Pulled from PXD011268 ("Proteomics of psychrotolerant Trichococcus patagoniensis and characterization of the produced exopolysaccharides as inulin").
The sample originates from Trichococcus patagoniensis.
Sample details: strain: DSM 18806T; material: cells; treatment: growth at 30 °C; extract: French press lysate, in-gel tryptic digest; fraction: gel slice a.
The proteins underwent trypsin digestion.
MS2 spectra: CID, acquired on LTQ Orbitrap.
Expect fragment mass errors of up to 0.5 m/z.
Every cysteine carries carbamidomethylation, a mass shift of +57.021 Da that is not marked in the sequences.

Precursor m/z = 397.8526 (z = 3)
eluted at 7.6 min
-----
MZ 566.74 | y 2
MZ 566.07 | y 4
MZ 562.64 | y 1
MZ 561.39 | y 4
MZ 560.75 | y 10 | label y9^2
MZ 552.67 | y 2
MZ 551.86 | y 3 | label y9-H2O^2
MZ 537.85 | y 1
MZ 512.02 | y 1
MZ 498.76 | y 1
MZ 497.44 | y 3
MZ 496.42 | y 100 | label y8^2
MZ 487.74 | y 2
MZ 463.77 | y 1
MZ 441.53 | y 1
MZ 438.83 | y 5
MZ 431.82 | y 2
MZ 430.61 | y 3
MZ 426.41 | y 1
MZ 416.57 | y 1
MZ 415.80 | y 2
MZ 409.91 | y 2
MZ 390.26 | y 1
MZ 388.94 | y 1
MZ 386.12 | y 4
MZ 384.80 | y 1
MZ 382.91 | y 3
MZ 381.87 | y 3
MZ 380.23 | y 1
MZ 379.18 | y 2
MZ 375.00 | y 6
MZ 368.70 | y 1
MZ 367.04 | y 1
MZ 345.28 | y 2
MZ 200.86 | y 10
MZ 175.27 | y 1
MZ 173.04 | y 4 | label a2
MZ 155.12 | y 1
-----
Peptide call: AENEMNKAER - very high, 98%
Modified residues: none | Elemental formula: C46H78N16O19S | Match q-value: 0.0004 | Source protein: DNA gyrase subunit B (gyrB, A0A2T5IIJ3) | Taxon: Trichococcus patagoniensis | Neutral mass: 1190.536 Da